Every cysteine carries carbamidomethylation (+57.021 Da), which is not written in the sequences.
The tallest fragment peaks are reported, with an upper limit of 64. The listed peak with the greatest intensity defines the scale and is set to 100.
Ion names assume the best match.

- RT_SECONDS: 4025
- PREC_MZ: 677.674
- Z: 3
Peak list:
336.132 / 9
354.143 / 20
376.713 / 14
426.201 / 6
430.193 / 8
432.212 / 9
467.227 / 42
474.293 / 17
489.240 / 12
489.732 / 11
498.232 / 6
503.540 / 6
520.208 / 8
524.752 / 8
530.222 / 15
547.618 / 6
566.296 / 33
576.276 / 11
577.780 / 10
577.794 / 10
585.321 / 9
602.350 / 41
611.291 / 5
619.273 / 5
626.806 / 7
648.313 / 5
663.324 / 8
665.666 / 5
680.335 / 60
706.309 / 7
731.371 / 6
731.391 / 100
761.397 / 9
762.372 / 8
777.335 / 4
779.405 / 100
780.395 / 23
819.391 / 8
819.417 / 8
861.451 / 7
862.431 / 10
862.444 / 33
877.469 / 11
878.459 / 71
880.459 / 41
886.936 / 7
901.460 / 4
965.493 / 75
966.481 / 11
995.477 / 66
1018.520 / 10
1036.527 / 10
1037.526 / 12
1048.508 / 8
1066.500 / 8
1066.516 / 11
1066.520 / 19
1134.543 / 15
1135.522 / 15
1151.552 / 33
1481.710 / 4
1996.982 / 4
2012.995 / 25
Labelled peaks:
* 731.391 = y6
* 779.405 = b7
* 965.493 = y8
* 878.459 = y7
* 995.477 = b9
* 680.335 = b6
* 467.227 = b4
* 602.350 = y5
* 880.459 = b8
* 1151.552 = y10
* 862.444 = b8-H2O
* 566.296 = b5
* 354.143 = b3
* 474.293 = y4
* 1135.522 = b11-H2O
* 1134.543 = y10-NH3
* 1037.526 = y9 isotope
* 489.240 = b9-H2O 2+
* 1066.516 = b10
* 576.276 = y10 2+
* 489.732 = b9-NH3 2+
* 1036.527 = y9
* 1018.520 = y9-H2O
* 761.397 = b7-H2O
* 336.132 = b3-H2O
* 585.321 = y5-NH3
* 432.212 = b8-NH3 2+
* 1048.508 = b10-H2O
* 430.193 = internal-NVTD
* 524.752 = b10-H2O 2+
* 762.372 = b7-NH3
* 626.806 = y11 2+
First choice: SEHIVNVTDASFEQDVLK [very strong]
PTMs: none | Elemental formula: C88H139N23O32 | Theoretical neutral mass: 2029.9956 Da | Cleavages seen: 12 of 17 | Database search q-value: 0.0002 | Neutral mass: 2030.000 Da

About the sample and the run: Proteins were subjected to digestion with trypsin. Instrument used: timsTOF HT.